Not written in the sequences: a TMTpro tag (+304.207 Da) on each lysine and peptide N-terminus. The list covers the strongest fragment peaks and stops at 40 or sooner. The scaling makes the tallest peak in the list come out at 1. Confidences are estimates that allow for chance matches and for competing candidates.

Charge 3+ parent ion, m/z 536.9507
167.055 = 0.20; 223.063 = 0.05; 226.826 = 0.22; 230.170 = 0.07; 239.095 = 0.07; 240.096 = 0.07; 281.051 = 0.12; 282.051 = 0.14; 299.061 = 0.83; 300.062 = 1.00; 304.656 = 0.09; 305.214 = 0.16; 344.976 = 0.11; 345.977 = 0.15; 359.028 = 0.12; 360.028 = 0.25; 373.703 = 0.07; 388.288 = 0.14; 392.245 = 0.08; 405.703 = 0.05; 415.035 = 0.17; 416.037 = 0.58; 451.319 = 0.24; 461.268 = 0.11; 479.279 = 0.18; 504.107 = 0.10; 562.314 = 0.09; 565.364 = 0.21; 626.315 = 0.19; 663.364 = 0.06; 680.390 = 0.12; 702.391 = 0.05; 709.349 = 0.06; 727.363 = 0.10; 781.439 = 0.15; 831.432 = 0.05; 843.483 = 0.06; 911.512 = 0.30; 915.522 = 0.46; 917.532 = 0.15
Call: SSM[Oxidation]TTTDNK (confidence 99%)
Mods: oxidation on M3
Chemical formula: C53[13C]14H115N13[15N]4O25S
Explained intensity: 23%
Bonds covered: 8 of 8
Measured neutral mass: 1607.830 Da
Residues whose order the peaks leave open: none
Peak assignments:
167.055 = 0.20 ?; 223.063 = 0.05 ?; 226.826 = 0.22 ?; 230.170 = 0.07 ?; 239.095 = 0.07 ?; 240.096 = 0.07 ?; 281.051 = 0.12 ?; 282.051 = 0.14 ?; 299.061 = 0.83 ?; 300.062 = 1.00 ?; 304.656 = 0.09 ?; 305.214 = 0.16 tag ion; 344.976 = 0.11 ?; 345.977 = 0.15 ?; 359.028 = 0.12 ?; 360.028 = 0.25 ?; 373.703 = 0.07 ?; 388.288 = 0.14 ?; 392.245 = 0.08 b1; 405.703 = 0.05 ?; 415.035 = 0.17 ?; 416.037 = 0.58 ?; 451.319 = 0.24 y1; 461.268 = 0.11 b2-18; 479.279 = 0.18 b2; 504.107 = 0.10 ?; 562.314 = 0.09 b3-64; 565.364 = 0.21 y2; 626.315 = 0.19 b3; 663.364 = 0.06 y3-17; 680.390 = 0.12 y3; 702.391 = 0.05 ?; 709.349 = 0.06 b4-18; 727.363 = 0.10 b4; 781.439 = 0.15 y4; 831.432 = 0.05 ?; 843.483 = 0.06 ?; 911.512 = 0.30 ?; 915.522 = 0.46 ?; 917.532 = 0.15 ?

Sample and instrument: Cleavage enzyme: trypsin. Measurements were performed with Orbitrap Fusion Lumos as the instrument.